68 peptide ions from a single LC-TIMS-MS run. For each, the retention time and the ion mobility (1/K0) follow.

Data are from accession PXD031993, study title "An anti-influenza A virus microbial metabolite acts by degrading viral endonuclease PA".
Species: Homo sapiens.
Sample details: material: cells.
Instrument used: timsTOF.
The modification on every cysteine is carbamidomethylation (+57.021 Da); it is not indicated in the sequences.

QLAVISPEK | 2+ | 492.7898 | 27.1 min | 0.837
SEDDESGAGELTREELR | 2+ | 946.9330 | 25.2 min | 1.115
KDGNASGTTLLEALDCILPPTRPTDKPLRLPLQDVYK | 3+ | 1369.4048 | 80.3 min | 1.268
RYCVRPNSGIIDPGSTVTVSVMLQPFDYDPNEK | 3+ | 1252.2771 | 73.1 min | 1.148
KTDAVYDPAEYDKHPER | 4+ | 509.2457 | 14.2 min | 0.825
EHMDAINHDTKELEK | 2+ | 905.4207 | 11.2 min | 1.087
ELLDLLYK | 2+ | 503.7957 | 67.4 min | 0.858
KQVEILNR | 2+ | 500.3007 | 12.7 min | 0.854
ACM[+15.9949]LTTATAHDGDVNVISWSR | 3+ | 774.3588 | 45.5 min | 0.921
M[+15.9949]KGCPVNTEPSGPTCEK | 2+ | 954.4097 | 8.7 min | 1.114
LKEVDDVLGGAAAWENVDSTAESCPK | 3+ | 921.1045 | 58.3 min | 1.017
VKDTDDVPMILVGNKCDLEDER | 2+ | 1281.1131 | 47.6 min | 1.328
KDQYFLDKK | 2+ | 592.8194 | 11.1 min | 0.927
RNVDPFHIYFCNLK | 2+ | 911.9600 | 56.0 min | 1.140
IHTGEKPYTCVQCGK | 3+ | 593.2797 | 9.0 min | 0.887
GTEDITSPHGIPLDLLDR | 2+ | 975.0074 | 64.1 min | 1.192
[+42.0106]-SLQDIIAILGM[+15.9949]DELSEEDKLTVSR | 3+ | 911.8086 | 82.5 min | 1.097
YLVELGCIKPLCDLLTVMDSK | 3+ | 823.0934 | 88.2 min | 0.970
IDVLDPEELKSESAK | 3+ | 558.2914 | 42.8 min | 0.875
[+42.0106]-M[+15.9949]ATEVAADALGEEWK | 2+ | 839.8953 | 36.3 min | 1.077
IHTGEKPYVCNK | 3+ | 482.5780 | 20.7 min | 0.811
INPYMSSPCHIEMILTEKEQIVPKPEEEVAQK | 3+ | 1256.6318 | 60.4 min | 1.156
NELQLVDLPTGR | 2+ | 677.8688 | 54.9 min | 0.980
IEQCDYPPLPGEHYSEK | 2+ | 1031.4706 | 33.8 min | 1.169
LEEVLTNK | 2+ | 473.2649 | 19.1 min | 0.852
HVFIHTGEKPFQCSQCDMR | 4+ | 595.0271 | 22.0 min | 0.921
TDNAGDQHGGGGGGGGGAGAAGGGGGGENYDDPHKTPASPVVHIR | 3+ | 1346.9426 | 18.7 min | 1.152
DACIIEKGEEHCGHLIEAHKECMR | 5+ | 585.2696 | 20.6 min | 0.904
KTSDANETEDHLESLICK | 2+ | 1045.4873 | 37.3 min | 1.194
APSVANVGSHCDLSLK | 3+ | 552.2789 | 30.1 min | 0.854
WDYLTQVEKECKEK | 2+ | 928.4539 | 34.7 min | 1.204
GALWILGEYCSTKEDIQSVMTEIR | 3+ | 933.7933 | 84.0 min | 1.037
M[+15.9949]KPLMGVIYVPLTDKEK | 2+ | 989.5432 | 51.6 min | 1.211
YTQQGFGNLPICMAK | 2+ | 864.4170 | 56.8 min | 1.100
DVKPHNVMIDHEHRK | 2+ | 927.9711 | 7.1 min | 1.135
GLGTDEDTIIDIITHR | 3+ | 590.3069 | 76.8 min | 0.835
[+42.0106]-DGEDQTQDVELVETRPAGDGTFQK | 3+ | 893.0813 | 35.0 min | 1.091
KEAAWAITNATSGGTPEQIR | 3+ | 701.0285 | 37.5 min | 0.880
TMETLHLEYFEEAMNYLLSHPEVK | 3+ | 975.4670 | 87.5 min | 1.177
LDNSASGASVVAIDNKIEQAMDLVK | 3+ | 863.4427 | 80.6 min | 0.992
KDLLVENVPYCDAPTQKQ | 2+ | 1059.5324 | 38.8 min | 1.222
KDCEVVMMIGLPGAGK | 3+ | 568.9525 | 56.4 min | 0.860
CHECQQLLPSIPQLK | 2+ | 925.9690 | 52.9 min | 1.154
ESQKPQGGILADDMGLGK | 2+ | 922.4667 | 39.4 min | 1.128
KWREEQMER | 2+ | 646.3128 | 7.4 min | 0.946
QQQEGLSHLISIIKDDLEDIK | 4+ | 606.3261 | 85.3 min | 0.890
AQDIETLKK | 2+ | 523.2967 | 9.4 min | 0.863
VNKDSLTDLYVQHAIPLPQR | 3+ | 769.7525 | 53.8 min | 0.996
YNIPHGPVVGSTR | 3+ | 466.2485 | 28.0 min | 0.792
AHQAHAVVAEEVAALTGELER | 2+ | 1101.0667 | 60.6 min | 1.252
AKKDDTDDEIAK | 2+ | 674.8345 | 6.9 min | 0.979
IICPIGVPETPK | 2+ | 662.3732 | 45.0 min | 0.975
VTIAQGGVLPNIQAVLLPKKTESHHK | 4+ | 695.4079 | 55.0 min | 0.955
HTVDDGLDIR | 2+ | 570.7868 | 21.0 min | 0.943
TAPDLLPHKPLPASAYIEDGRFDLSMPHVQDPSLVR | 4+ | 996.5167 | 66.6 min | 1.154
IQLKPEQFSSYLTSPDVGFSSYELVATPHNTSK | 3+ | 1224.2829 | 72.7 min | 1.149
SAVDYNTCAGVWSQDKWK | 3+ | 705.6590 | 42.1 min | 0.955
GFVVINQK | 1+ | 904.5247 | 28.8 min | 1.205
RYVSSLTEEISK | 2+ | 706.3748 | 26.3 min | 1.019
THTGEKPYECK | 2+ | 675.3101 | 6.5 min | 0.969
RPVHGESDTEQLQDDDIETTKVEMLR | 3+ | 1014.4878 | 35.1 min | 1.106
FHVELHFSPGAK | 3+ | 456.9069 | 37.0 min | 0.820
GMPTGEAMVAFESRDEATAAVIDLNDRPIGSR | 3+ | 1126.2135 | 65.8 min | 1.345
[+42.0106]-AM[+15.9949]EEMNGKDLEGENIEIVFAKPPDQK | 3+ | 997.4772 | 57.1 min | 1.190
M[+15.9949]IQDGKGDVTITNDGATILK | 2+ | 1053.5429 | 37.7 min | 1.232
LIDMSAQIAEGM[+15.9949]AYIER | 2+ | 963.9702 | 69.3 min | 1.147
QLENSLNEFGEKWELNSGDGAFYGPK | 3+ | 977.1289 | 66.2 min | 1.044
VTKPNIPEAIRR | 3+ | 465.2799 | 19.1 min | 0.798